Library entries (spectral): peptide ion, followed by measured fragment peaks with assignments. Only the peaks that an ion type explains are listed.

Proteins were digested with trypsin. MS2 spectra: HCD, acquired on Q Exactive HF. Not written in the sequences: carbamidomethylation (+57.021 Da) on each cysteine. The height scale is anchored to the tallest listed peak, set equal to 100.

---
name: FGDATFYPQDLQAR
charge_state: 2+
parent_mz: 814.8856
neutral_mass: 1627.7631
mz_values: [827.433,120.080,990.495,320.123,1137.563,487.296,175.118,1238.610,136.075,474.196,302.148,283.143,205.096,249.122,221.127,341.144,311.137,621.264,363.165,231.112,810.407,391.159,246.156,602.322,414.222,226.117,177.101,244.092,374.212,492.204,730.378,101.071,155.081,159.076,345.139,173.091,320.158,158.091,454.229,582.283,1309.647,216.097,187.070,973.468,357.182,242.148,229.131,784.324,464.212]
intensity_values: [100.0,63.9,41.2,34.5,28.7,21.4,16.0,15.1,12.1,9.3,9.0,8.8,8.0,8.0,7.7,5.9,5.7,5.5,5.4,5.4,5.3,5.1,4.9,4.7,4.6,4.4,4.3,4.1,3.9,3.7,3.5,3.2,3.0,2.9,2.6,2.6,2.6,2.6,2.5,2.4,2.3,2.2,2.2,2.1,1.7,1.7,1.7,1.7,1.6]
annotation: ["y7","immonium F","y8","b3","y9","y4","y1","y10","immonium Y","b5-H2O","internal ATF-H2O","internal FY-CO","b2","internal TF","internal TF-CO","internal PQD","internal FY","b6-H2O","a4","internal TF-H2O","y7-NH3","b4","y2","y5","y7^2","internal PQ","a2","internal QD","y3","b5","y6","immonium Q","internal AT-H2O","internal DA-CO","internal GDAT","internal AT","internal ATF","y1-NH3","internal PQDL","internal PQDLQ","y11","internal QD-CO","internal DA","y8-NH3","y3-NH3","internal LQ","y2-NH3","b7-H2O","a5"]
Match confidence: 99%

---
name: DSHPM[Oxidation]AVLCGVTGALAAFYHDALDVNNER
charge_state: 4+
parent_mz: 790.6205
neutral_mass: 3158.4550
mz_values: [120.081,754.317,1084.448,988.974,1045.489,110.071,631.315,129.102,867.401,133.043,938.449,1182.546,230.113,818.380,175.118,930.461,817.880,159.076,591.777,746.339,136.075,1345.611,874.421,655.248,782.358,532.244,242.149,143.118,240.134,859.425,185.128,377.662,642.789,909.944,1492.674,218.059,1027.435,201.123,340.124,258.144,542.729,673.304,256.166,317.127,253.092,157.133,434.205,171.112,1067.024,274.120,726.324,662.292,313.186,183.112,633.782,102.055,157.097,1563.715,1020.451,290.152,322.114,584.207,173.128,212.102]
intensity_values: [100.0,82.7,79.6,74.3,69.9,69.8,69.5,65.4,64.4,64.2,64.2,64.1,62.1,59.1,58.9,58.8,54.0,49.8,45.9,43.9,43.8,42.5,39.8,39.0,33.2,28.9,28.3,26.9,26.8,26.8,25.7,25.6,24.9,24.9,24.8,24.8,24.0,23.6,22.9,22.8,21.6,20.8,20.3,20.3,17.1,16.9,16.0,15.5,15.1,14.8,14.4,14.4,14.4,14.2,13.9,13.2,13.2,13.2,12.3,12.0,10.9,10.4,10.1,10.0]
annotation: ["immonium F","b7","b10","y18^2","y9","immonium H","y5","internal GV-CO","b8","immonium C(cam)","y17^2","y10","internal TGA","y14^2+i","y1","y8","y14^2","internal TG","y10^2","y6","immonium Y","y11","y15^2","b6","y13^2","y4","internal GAL","internal AV-CO","internal GVT-H2O","y7","internal AL","b7^2","b12^2","y16^2","y12","internal CG","b9","internal VT","b3","internal GVT","b10^2","y11^2","internal ALA","internal CGV","internal HD","internal AL-CO","b8^2","internal AV","y20^2","internal LC","a7","b13-H2O^2","internal GALA","internal VT-H2O","b12-H2O^2","immonium E","internal GV","y13","b10-CH4SO","internal AAF","b3-H2O","b5","internal VT-CO","internal TGA-H2O"]
Match confidence: 99%